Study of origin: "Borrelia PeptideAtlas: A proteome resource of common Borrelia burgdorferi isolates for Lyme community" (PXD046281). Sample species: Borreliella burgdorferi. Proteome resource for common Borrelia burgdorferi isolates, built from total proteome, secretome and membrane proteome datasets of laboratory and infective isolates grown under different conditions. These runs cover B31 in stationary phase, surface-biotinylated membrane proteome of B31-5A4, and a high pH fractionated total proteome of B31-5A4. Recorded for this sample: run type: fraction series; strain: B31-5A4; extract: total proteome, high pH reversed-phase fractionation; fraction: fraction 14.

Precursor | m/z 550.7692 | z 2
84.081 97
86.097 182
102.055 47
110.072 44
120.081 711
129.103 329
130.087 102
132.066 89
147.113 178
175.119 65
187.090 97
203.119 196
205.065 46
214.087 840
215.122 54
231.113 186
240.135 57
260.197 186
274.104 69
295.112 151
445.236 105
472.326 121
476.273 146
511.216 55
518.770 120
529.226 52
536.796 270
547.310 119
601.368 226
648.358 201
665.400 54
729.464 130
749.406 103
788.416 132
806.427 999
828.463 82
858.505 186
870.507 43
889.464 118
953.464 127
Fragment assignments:
y1 +K	147.113
y2 +L	260.197
y4 +SE	476.273
y5 +A	547.310
y6 +T	648.358
y7 +T	749.406
y8 +G	806.427
y9 +M(+15.99)	953.464
b2 +FM(+15.99)	295.112
y1-H2O	129.103
y1-NH3	130.087
y8-H2O	788.416
y9-CH4SO	889.464
b2-CH4SO	231.113
p-CH4SO^2+	518.770
internal-M(+15.99)G	205.065
Imm-K-NH3	84.081
Imm-L/I	86.097
Imm-E	102.055
Imm-F	120.081
Rank 1: FM(+15.99)GTTASELK (prob. 0.99)
Formula: C47H77N11O17S
Explained intensity: 60%
Residues the ladder does not order: S7-E8